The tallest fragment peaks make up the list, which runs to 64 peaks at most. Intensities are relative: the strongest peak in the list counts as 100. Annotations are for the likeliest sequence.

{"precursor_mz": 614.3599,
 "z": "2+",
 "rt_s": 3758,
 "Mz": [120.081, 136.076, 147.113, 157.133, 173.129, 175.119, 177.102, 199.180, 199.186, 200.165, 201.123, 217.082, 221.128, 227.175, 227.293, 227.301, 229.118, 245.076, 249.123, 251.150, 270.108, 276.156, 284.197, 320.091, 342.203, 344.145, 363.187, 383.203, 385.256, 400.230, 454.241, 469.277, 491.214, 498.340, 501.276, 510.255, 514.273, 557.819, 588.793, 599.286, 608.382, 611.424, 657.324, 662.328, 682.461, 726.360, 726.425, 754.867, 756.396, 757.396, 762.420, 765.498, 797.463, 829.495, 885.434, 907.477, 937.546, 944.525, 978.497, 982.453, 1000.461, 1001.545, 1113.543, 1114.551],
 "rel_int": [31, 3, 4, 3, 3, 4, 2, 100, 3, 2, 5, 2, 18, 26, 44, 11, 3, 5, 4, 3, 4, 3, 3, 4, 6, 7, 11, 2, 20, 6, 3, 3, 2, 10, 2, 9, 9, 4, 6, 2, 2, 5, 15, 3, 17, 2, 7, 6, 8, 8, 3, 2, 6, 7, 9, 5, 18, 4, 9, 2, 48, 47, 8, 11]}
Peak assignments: y1 +R = 175.119, y3 +PI = 385.256, y4 +L = 498.340, y5 +L = 611.424, y6 +A = 682.461, y7 +M(+15.99) = 829.495, y8 +N(+0.98) = 944.525, y9 +G = 1001.545, y9^2 = 501.276, y10^2 +I = 557.819, b2 +LI = 227.175, b3 +G = 284.197, y7-CH4SO = 765.498, y9-CH4SO = 937.546, y9-CH4SO^2 = 469.277, b6-H2O = 599.286, a2 = 199.180, int GN(+0.98)M(+15.99) = 320.091
Candidate: LIGN(+0.98)M(+15.99)ALLPIR
Conf.: 99%
Mods: deamidation on N4 and oxidation on M5 | Formula: C55H98N14O15S | Theoretical neutral mass: 1226.7057 Da | Matched intensity: 43% | Bonds covered: 9 of 10 | Taxon: Homo sapiens | Precursor neutral mass: 1226.705 Da | Stretches of unproven order: P9-I10

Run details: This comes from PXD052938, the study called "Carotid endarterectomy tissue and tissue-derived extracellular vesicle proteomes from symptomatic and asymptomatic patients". The sample originates from Homo sapiens. Proteins were cut into peptides with trypsin. The peptide ions were fragmented by HCD; the mass spectrometer was Orbitrap Exploris 480.